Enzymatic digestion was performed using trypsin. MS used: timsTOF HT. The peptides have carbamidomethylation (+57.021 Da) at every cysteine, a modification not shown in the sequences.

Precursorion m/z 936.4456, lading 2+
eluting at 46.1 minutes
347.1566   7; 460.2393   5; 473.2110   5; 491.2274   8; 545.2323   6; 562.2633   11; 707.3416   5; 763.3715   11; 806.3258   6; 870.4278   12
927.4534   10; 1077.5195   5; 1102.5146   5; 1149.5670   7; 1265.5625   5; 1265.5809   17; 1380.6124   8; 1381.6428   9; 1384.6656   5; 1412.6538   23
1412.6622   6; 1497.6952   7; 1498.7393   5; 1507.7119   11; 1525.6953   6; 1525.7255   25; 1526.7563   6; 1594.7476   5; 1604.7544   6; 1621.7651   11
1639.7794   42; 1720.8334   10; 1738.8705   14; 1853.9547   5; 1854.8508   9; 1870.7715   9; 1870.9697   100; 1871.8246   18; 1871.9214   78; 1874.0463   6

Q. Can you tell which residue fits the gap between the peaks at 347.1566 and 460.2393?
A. A gap of 113.0827 fits leucine or isoleucine (L/I), residue mass 113.0841.

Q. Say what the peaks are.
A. [(347.1566, "y3"), (460.2393, "y4"), (473.2110, "b5-H2O"), (491.2274, "b5"), (545.2323, "b6-NH3"), (562.2633, "b6"), (763.3715, "b14²⁺"), (806.3258, "b8"), (927.4534, "precursor-H2O²⁺"), (1102.5146, "b11"), (1265.5809, "b12"), (1381.6428, "y12"), (1412.6538, "b13"), (1507.7119, "b14-H2O"), (1525.7255, "b14"), (1621.7651, "b15-H2O"), (1639.7794, "b15"), (1720.8334, "b16-H2O"), (1738.8705, "b16")]

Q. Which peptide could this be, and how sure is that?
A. AANSFAEDKPAYFLNVD (0.99)

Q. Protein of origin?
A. Uncharacterized protein (D1631_01060, A0A3M7TD97), residues 155 to 171; it is shared, with other genes numbering 1.